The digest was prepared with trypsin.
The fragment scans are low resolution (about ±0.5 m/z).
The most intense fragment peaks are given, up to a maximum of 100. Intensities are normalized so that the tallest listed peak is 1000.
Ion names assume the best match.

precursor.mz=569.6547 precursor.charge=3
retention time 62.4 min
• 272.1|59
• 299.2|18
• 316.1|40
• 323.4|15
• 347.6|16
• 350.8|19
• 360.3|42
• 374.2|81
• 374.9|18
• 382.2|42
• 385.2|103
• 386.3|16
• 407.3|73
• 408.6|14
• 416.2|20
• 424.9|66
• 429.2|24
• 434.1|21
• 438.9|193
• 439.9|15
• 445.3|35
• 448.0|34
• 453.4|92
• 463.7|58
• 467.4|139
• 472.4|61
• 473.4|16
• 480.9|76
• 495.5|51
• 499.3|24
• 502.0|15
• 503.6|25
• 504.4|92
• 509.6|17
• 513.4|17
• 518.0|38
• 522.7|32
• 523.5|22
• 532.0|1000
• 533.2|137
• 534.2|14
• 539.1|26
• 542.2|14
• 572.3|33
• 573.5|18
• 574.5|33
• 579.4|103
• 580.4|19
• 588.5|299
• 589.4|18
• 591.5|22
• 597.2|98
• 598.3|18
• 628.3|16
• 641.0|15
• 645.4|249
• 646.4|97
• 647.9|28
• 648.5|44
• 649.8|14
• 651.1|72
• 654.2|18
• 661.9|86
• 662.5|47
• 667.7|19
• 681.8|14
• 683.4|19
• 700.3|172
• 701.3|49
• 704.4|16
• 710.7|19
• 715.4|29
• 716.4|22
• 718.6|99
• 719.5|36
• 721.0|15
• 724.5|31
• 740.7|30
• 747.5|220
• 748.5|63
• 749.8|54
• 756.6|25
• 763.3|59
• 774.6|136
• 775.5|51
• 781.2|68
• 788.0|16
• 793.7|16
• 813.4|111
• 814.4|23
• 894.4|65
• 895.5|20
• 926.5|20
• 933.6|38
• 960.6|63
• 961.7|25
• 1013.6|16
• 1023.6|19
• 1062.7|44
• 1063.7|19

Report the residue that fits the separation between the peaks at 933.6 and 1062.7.
The peaks are 129.1 apart, matching glutamate (E) with residue mass 129.0.

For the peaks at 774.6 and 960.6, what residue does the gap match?
For a gap of 186.0, the match is tryptophan (W), with residue mass 186.1.

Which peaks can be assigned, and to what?
272.1 is y2, 385.2 is y3, 645.4 is y5, 774.6 is y6, 960.6 is y7, 480.9 is y7(2+), 651.1 is y11(2+), 407.3 is b3, 504.4 is b4, 648.5 is b6, 747.5 is b7, 374.2 is b7(2+), 933.6 is b8, 467.4 is b8(2+), 1062.7 is b9, 588.5 is b10(2+), 661.9 is b11(2+), 718.6 is b12(2+), 579.4 is b10-18(2+), 532.0 is b9(2+) or y13(3+), 386.3 is y3+i, 646.4 is y5+i, 748.5 is b7+i, 775.5 is y6+i, 961.7 is y7+i, 1063.7 is b9+i

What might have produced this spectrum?
LRHPSGVWELFIPR - high, 99%

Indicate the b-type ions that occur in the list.
b3, b4, b6, b7, b8, b9, b10, b11 and b12.